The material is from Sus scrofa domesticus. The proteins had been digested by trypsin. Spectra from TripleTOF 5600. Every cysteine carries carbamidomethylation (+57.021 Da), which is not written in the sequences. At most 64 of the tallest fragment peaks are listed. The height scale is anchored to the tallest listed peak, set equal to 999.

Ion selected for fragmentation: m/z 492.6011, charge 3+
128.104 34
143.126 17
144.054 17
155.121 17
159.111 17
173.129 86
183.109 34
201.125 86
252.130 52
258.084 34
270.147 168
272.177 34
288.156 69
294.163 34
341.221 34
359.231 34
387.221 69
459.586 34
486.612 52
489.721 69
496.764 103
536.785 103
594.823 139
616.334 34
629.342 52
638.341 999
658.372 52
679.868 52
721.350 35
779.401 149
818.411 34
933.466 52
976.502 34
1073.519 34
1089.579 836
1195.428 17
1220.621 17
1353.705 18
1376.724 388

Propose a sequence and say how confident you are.
VTSVPGRPLHCPR - firm

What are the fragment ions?
y6 779.401, y8 2+ 496.764, y9 1089.579, y10 2+ 594.823, y11 2+ 638.341, y12 1376.724, b2 201.125, b3 288.156, b4 387.221, y9-NH3 2+ 536.785, y11-H2O 2+ 629.342, y12-H2O 2+ 679.868, b3-H2O 270.147, a2 173.129, a4 359.231

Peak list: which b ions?
b2, b3 and b4.

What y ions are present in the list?
y6, y8, y9, y10, y11 and y12.

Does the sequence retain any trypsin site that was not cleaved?
Zero missed sites.

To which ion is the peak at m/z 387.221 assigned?
Peak at m/z 387.221, assigned b4: the first 4 residues (VTSV), charge 1+.